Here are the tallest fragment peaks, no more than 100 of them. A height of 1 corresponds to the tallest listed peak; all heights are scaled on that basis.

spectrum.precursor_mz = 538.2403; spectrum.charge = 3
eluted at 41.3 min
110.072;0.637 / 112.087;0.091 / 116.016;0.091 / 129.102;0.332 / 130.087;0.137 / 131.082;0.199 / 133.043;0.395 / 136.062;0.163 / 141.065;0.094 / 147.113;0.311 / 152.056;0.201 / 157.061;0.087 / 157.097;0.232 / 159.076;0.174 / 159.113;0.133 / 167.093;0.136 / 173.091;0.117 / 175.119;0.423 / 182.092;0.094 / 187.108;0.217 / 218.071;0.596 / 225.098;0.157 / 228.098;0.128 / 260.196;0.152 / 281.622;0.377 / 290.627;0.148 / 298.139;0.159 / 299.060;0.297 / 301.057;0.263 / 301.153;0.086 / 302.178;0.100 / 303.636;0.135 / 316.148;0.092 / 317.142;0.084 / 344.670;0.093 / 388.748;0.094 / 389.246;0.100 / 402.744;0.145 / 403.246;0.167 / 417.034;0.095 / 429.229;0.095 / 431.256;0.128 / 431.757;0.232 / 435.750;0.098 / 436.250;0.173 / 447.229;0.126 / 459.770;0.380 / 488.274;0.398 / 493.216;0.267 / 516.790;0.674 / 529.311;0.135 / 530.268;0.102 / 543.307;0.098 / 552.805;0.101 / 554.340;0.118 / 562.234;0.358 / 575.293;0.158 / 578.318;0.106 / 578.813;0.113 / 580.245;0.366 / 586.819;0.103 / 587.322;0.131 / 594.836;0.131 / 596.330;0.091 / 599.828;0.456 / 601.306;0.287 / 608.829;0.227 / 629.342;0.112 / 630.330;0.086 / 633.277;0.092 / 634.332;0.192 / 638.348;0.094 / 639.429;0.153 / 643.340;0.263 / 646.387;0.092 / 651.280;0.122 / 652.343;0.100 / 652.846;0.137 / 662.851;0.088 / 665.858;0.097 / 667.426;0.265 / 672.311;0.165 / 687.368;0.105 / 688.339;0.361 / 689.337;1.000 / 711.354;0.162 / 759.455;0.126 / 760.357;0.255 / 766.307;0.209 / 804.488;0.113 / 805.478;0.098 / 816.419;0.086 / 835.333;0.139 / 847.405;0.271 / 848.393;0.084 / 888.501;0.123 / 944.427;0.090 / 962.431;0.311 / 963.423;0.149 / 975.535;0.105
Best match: HSGPNSADSAND[Dehydrated]GFVR (more likely than not, 70%)
Matched peaks:
y1: 175.119
y5: 575.293
y6: 689.337
y8: 847.405
y9: 962.431
b2: 225.098
b5: 493.216
b6: 580.245
b6²⁺: 290.627
b7: 651.280
b8: 766.307
y3-H2O: 403.246
y6-NH3: 672.311
y9-H2O: 944.427
b6-H2O: 562.234
b6-H2O²⁺: 281.622
b7-H2O: 633.277
b7-H2O²⁺: 317.142
b9-H2O: 835.333
imm(H): 110.072
imm(R-NH3): 112.087

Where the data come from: The analysed material came from Homo sapiens. The sample: material: induced regulatory CD4+ T cells; treatment: UV crosslinking; extract: oligo-dT RNA interactome capture eluate, RNase treated. Enzymatic digestion was performed using trypsin. Mass spectrometer Q Exactive HF, fragmentation HCD.